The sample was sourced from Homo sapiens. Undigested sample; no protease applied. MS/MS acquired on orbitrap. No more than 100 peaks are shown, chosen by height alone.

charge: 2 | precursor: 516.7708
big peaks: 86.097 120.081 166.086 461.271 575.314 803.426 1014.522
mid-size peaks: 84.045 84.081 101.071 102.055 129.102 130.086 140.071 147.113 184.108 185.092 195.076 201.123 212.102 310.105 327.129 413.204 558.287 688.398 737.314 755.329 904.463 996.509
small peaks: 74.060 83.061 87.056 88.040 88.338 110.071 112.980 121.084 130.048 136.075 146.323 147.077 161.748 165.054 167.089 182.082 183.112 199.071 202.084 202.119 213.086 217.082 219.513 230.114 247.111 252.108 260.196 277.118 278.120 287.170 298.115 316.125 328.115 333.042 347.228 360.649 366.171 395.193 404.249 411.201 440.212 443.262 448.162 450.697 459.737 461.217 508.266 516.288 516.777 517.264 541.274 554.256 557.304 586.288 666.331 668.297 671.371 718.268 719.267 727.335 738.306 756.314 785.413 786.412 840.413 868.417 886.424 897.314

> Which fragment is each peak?
* 147.113 = y1 +K
* 260.196 = y2 +L
* 347.228 = y3 +S
* 404.249 = y4 +G
* 461.271 = y5 +G
* 575.314 = y6 +N
* 688.398 = y7 +I
* 803.426 = y8 +D
* 904.463 = y9 +T
* 230.114 = b2 +QT
* 886.424 = b9
* 129.102 = y1-H2O
* 130.086 = y1-NH3
* 443.262 = y5-H2O
* 557.304 = y6-H2O
* 558.287 = y6-NH3
* 671.371 = y7-NH3
* 785.413 = y8-H2O
* 212.102 = b2-H2O
* 213.086 = b2-NH3
* 327.129 = b3-H2O
* 328.115 = b3-NH3
* 440.212 = b4-H2O
* 554.256 = b5-H2O
* 668.297 = b7-H2O
* 755.329 = b8-H2O
* 756.314 = b8-NH3
* 868.417 = b9-H2O
* 101.071 = a1
* 202.119 = a2
* 183.112 = internal SL-H2O
* 199.071 = internal TD-H2O
* 201.123 = internal SL
* 202.084 = internal GGS
* 217.082 = internal TD
* 316.125 = internal NGGS
* 74.060 = T immonium
* 84.045 = Q-NH3 immonium
* 84.081 = K-NH3 immonium
* 86.097 = L/I immonium
* 87.056 = N immonium
* 88.040 = D immonium
* 786.412 = y8-H2O isotope

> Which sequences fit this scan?
QTDINGGSLK (confidence 0.99)

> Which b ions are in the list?
b2 and b9.

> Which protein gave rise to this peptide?
G-protein coupled receptor 143 (GPR143, P51810), residues 273 to 282.

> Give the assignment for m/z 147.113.
The ion observed at m/z 147.113 is y1. It represents the last residue (K), charge 1+.